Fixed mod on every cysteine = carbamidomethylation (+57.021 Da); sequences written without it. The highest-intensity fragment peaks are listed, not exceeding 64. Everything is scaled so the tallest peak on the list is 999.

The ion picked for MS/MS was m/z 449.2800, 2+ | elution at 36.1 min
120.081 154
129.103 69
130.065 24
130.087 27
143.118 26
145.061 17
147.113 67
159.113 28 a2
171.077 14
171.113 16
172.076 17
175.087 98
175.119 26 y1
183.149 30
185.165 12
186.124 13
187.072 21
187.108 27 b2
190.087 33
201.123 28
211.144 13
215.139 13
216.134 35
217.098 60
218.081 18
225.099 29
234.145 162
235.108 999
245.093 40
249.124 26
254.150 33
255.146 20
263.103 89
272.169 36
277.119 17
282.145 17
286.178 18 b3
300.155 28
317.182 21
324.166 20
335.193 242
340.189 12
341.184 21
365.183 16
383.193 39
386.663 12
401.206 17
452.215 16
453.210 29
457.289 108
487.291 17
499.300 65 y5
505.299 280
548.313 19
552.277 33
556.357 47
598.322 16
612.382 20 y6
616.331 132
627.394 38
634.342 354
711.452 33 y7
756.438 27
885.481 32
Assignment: SVVLPVAGR [90%]
Elemental formula: C40H72N12O11
Calculated mass: 896.5444 Da
Explained intensity: 5%
Protein match: Glycosyltransferase subfamily 4-like N-terminal domain-containing protein (Moth_0664, Q2RKP9)
Species: Moorella thermoacetica

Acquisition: Sample from Moorella thermoacetica ATCC 39073. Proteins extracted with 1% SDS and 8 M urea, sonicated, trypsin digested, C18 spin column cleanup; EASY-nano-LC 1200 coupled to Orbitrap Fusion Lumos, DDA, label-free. The sample: strain: ATCC 39073. Digest: trypsin. Recorded with HCD fragmentation (instrument: Orbitrap Fusion Lumos).